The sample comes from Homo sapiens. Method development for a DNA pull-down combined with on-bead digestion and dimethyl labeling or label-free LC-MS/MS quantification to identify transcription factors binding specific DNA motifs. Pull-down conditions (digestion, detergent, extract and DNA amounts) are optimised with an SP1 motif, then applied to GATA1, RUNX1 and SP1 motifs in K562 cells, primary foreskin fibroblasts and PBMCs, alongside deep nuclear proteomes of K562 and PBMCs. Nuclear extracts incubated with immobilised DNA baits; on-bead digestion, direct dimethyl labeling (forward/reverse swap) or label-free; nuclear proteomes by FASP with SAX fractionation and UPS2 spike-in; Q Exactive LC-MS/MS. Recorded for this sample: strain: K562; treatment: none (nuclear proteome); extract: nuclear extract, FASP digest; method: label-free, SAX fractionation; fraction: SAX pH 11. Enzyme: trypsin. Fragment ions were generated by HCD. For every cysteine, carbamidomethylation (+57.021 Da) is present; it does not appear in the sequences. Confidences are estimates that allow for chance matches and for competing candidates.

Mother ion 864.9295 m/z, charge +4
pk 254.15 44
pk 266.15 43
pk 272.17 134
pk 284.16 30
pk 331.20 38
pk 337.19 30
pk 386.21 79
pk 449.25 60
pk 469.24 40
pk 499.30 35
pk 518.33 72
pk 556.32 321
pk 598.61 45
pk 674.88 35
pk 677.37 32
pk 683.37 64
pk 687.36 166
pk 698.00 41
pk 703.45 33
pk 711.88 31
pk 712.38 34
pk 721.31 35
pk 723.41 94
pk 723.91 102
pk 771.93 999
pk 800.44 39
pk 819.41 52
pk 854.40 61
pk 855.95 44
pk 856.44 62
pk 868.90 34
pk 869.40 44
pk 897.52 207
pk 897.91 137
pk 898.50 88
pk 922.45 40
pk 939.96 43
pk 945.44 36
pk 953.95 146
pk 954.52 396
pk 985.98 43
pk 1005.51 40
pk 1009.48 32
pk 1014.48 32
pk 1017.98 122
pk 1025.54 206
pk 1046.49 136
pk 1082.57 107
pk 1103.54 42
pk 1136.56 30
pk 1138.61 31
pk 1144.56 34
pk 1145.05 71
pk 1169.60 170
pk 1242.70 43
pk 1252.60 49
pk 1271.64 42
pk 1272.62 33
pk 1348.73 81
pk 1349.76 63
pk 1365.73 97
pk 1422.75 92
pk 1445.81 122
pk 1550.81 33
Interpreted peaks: [(272.17, "y2"), (386.21, "y3"), (499.30, "y4"), (556.32, "y5"), (687.36, "y6"), (800.44, "y7"), (449.25, "y8 2+"), (954.52, "y9"), (1082.57, "y10"), (1169.60, "y11"), (1365.73, "y13"), (683.37, "y13 2+"), (1422.75, "y14"), (711.88, "y14 2+"), (1550.81, "y15"), (721.31, "b7"), (868.90, "b18 2+"), (598.61, "b19 3+"), (953.95, "b20 2+"), (1017.98, "b21 2+"), (1046.49, "b22 2+"), (698.00, "b22 3+"), (1144.56, "b24 2+"), (945.44, "b20-NH3 2+"), (254.15, "int. GPV"), (266.15, "int. PVS-H2O"), (284.16, "int. PVS"), (469.24, "int. PVSQG"), (712.38, "y14 2+ isotope"), (869.40, "b18 2+ isotope"), (1145.05, "b24 2+ isotope")]
Best hit: GM[Oxidation]QGPPHPHGIQGGPGSQGIQGPVSQGPLMGLNPR
Estimated confidence: strong
Modified residues: oxidation on M2 | Taxon: Homo sapiens | Order taken from the database: G1-H7, P8-Q18, P23-V24, P34-R35